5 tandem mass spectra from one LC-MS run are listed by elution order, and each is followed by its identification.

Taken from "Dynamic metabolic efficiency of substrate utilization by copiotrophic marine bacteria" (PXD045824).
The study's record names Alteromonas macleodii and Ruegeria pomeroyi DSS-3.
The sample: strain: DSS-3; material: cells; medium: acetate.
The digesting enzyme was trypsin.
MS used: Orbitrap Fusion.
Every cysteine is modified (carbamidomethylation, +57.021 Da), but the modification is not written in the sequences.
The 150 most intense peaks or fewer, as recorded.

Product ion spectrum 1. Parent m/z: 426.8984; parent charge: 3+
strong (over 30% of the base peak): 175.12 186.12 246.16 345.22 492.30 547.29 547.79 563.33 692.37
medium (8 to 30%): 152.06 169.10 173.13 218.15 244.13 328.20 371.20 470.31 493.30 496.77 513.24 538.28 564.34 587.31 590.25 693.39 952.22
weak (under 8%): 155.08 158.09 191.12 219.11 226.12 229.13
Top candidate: GKTGDKEAFVAR [99%]
Monoisotopic mass: 1277.6728 Da
Explained peaks:
y(1)-NH3 158.09
b(2)-NH3 169.10
y(1) 175.12
b(2) 186.12
int AF-CO 191.12
int AF 219.11
y(2)-NH3 229.13
int DK 244.13
y(2) 246.16
y(3)-NH3 328.20
y(3) 345.22
y(4) 492.30
y(4) M+1 493.30
y(9)(2+) 496.77
y(10)-H2O(2+) 538.28
y(10)(2+) 547.29
y(10)(2+) M+1 547.79
y(5) 563.33
y(5) M+1 564.34
b(6) 587.31
y(6) 692.37

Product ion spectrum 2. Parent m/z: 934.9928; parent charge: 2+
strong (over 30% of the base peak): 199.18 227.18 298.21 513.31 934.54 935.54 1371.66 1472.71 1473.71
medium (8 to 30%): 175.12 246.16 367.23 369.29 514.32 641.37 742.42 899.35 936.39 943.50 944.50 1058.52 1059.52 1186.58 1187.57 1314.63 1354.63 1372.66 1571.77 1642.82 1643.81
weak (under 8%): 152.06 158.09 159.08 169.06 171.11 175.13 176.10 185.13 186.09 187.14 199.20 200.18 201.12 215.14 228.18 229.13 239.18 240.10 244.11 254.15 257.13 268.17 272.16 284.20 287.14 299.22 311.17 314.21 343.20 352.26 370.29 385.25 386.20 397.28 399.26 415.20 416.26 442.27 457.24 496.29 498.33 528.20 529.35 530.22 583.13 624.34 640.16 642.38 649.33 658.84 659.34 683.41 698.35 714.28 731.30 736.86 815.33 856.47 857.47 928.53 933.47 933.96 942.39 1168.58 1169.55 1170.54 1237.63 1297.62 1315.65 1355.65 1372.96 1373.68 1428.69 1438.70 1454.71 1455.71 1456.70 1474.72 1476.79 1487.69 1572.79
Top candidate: IIAVTGQQDSNTQPGLAR [99%]
Monoisotopic mass: 1867.9752 Da
Explained peaks:
y(1)-NH3 158.09
int TG 159.08
int AV 171.11
y(1) 175.12
int IA 185.13
int GQ 186.09
a(2) 199.18
a(2) M+1 200.18
int VT 201.12
b(2) 227.18
b(2) M+1 228.18
y(2)-NH3 229.13
y(2) 246.16
int AVT-H2O 254.15
int QQ 257.13
int PGL 268.17
int AVT 272.16
int IAV 284.20
int TGQ 287.14
b(3) 298.21
b(3) M+1 299.22
a(4) 369.29
a(4) M+1 370.29
int IAVT 385.25
int VTGQ 386.20
b(4) 397.28
int TGQQ 415.20
y(4) 416.26
y(5)-NH3 496.29
b(5) 498.33
y(5) 513.31
y(5) M+1 514.32
y(6)-NH3 624.34
y(6) 641.37
y(6) M+1 642.38
b(7) 683.41
y(14)(2+) 736.86
y(7) 742.42
y(8) 856.47
y(8) M+1 857.47
y(9) 943.50
y(9) M+1 944.50
y(10) 1058.52
y(10) M+1 1059.52
y(11)-H2O 1168.58
y(11)-NH3 1169.55
y(11) 1186.58
y(12)-NH3 1297.62
y(12) 1314.63
y(12) M+1 1315.65
y(13)-NH3 1354.63
y(13) 1371.66
y(13) M+1 1372.66
y(14)-H2O 1454.71
y(14) 1472.71
y(14) M+1 1473.71
y(14) M+2 1474.72
y(15) 1571.77
y(16) 1642.82

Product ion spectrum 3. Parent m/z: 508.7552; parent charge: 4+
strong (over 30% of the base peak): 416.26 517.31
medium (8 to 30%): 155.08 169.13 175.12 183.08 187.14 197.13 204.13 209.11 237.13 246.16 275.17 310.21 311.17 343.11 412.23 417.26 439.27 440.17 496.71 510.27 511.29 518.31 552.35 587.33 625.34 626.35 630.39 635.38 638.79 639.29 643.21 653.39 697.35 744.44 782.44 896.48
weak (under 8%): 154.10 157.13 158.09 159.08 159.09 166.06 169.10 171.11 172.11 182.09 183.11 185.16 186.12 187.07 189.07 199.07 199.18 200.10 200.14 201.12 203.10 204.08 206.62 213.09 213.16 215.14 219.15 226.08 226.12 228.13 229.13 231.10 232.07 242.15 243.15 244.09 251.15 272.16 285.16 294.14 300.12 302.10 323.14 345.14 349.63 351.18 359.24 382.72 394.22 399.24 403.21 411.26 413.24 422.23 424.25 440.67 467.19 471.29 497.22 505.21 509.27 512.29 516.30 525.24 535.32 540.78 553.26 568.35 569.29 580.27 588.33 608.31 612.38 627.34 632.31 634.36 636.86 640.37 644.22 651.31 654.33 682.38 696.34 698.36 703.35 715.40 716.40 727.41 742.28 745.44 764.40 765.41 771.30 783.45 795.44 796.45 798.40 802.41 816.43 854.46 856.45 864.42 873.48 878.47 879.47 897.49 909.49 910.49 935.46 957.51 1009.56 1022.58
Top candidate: QACADDVHLLNGLNVHAGK [99%]
Monoisotopic mass: 2030.9956 Da
Explained peaks:
a(2) 172.11
b(2)-H2O 182.09
b(2)-NH3 183.08
y(2)-H2O 186.12
b(2) 200.10
y(2) 204.13
y(4)(2+) 206.62
y(3) 275.17
int LNG 285.16
int ADD 302.10
b(3)-NH3 343.11
int NVH 351.18
y(4)-H2O 394.22
y(4) 412.23
y(4) M+1 413.24
b(8)-H2O(2+) 440.17
b(8)-H2O(2+) M+1 440.67
int DDVH 467.19
b(9)-H2O(2+) 496.71
b(9)-H2O(2+) M+1 497.22
b(10)-H2O(2+) 553.26
y(6)-NH3 608.31
y(6) 625.34
y(6) M+1 626.35
y(12)(2+) 636.86
b(12)-H2O(2+) 638.79
b(12)-H2O(2+) M+1 639.29
b(6)-H2O 643.21
b(6)-H2O M+1 644.22
b(7)-H2O 742.28
y(8) 795.44
y(8) M+1 796.45
y(9) 909.49
y(10) 1022.58
Likely co-fragmented peptide: KNPVLTENLTGLAR/3 at m/z 509.30, with y(1) 175.12, b(2) 243.15, y(2) 246.16, y(3) 359.24, y(4) 416.26, b(4) 439.27, y(5) 517.31, b(5) 552.35, y(6) 630.39, y(7) 744.44, b(7) 782.44, y(8) 873.48, b(8) 896.48, b(9) 1009.56

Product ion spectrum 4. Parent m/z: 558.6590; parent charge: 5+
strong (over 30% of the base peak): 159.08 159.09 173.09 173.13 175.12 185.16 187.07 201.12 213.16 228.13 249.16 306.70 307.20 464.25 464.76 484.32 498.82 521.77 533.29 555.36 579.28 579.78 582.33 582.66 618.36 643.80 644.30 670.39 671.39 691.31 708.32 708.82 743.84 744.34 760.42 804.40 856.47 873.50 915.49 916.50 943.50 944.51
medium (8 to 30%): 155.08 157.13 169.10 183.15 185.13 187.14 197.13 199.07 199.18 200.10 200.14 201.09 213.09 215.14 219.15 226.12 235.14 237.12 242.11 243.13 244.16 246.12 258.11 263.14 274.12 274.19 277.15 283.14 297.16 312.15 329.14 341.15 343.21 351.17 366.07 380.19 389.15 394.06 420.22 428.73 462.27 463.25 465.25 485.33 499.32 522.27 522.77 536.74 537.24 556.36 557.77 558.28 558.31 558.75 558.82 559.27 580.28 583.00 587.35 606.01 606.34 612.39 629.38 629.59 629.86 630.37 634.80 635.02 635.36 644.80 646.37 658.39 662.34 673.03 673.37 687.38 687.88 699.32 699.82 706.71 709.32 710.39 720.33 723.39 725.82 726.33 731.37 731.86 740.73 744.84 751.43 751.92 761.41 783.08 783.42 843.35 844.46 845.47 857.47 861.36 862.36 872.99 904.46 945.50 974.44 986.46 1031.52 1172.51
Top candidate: ADAASKDDSIESIAEEDDAEDLRPAR [99%]
Monoisotopic mass: 2788.2635 Da
Explained peaks:
a(2) 159.08
y(1) 175.12
b(2) 187.07
b(3) 258.11
y(5)(2+) 306.70
y(5)(2+) M+1 307.20
b(4) 329.14
y(3) 343.21
y(7)-NH3(2+) 420.22
y(7)(2+) 428.73
y(8)(2+) 464.25
y(8)(2+) M+1 464.76
y(9)(2+) 521.77
y(9)(2+) M+1 522.27
y(9)(2+) M+2 522.77
y(10)(2+) 579.28
y(10)(2+) M+1 579.78
y(10)(2+) M+2 580.28
y(5) 612.39
y(11)-H2O(2+) 634.80
y(11)(2+) 643.80
y(11)(2+) M+1 644.30
y(11)(2+) M+2 644.80
y(12)-H2O(2+) 699.32
y(12)-H2O(2+) M+1 699.82
y(12)(2+) 708.32
y(12)(2+) M+1 708.82
y(12)(2+) M+2 709.32
y(6)-NH3 710.39
y(13)(2+) 743.84
y(13)(2+) M+1 744.34
b(9)-H2O 843.35
y(7) 856.47
y(7) M+1 857.47
b(9) 861.36
b(9) M+1 862.36
b(10) 974.44
b(12)-H2O 1172.51
Likely co-fragmented peptide: ATSWDAPVLR/2 at m/z 558.29, with b(2) 173.09, y(4) 484.32, y(5) 555.36, y(6) 670.39, y(8) 943.50

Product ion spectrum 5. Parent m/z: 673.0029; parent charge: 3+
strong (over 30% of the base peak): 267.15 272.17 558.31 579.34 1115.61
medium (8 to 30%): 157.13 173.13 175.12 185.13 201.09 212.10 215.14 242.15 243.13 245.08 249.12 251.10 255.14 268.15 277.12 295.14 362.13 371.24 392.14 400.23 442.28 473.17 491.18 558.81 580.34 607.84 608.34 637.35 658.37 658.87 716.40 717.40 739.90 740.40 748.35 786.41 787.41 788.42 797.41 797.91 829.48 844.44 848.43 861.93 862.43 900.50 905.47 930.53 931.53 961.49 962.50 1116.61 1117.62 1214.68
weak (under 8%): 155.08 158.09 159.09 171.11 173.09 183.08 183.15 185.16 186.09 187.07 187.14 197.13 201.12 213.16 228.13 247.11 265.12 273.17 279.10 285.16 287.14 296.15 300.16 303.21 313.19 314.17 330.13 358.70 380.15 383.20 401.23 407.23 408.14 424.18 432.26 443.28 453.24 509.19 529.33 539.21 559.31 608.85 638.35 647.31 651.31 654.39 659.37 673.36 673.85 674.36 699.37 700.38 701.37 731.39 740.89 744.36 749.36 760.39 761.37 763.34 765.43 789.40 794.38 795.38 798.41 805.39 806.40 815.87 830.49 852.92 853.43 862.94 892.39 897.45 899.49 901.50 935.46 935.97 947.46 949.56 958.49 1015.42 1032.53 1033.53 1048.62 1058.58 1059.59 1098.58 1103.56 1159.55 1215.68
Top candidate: FFEDYTVGQTLHHAVPR [99%]
Monoisotopic mass: 2015.9854 Da
Explained peaks:
y(1)-NH3 158.09
int AV 171.11
int TV-CO 173.13
y(1) 175.12
int GQ 186.09
int TL-CO 187.14
int VP 197.13
int TV 201.12
int TL 215.14
int ED 245.08
int YT-H2O 247.11
int FE-CO 249.12
int DY-CO 251.10
y(2)-NH3 255.14
int YT 265.12
a(2) 267.15
a(2) M+1 268.15
y(2) 272.17
y(2) M+1 273.17
int FE 277.12
int DY 279.10
int VGQ 285.16
int GQT 287.14
b(2) 295.14
b(2) M+1 296.15
y(6)(2+) 358.70
int DYT-H2O 362.13
y(3) 371.24
int DYT 380.15
int FED 392.14
int EDY 408.14
b(3) 424.18
y(4) 442.28
y(4) M+1 443.28
int EDYT 509.19
b(4) 539.21
y(10)(2+) 558.31
y(10)(2+) M+1 558.81
y(10)(2+) M+2 559.31
y(5) 579.34
y(5) M+1 580.34
y(11)(2+) 607.84
y(11)(2+) M+1 608.34
y(11)(2+) M+2 608.85
y(12)(2+) 658.37
y(12)(2+) M+1 658.87
y(12)(2+) M+2 659.37
y(6)-NH3 699.37
y(6) 716.40
y(6) M+1 717.40
y(13)-NH3(2+) 731.39
y(13)(2+) 739.90
y(13)(2+) M+1 740.40
y(13)(2+) M+2 740.89
y(14)(2+) 797.41
y(14)(2+) M+1 797.91
y(14)(2+) M+2 798.41
y(7) 829.48
y(7) M+1 830.49
y(15)-H2O(2+) 852.92
y(15)(2+) 861.93
y(15)(2+) M+1 862.43
y(15)(2+) M+2 862.94
y(8) 930.53
y(8) M+1 931.53
y(16)(2+) 935.46
y(16)(2+) M+1 935.97
y(9) 1058.58
y(9) M+1 1059.59
y(10)-NH3 1098.58
y(10) 1115.61
y(10) M+1 1116.61
y(10) M+2 1117.62
y(11) 1214.68
y(11) M+1 1215.68
Likely co-fragmented peptide: IEALTGQAAFDHLSQEGAR/3 at m/z 672.00, with b(2) 243.13, b(3) 314.17, y(6) 647.31, y(7) 760.39, y(8) 897.45, y(10) 1159.55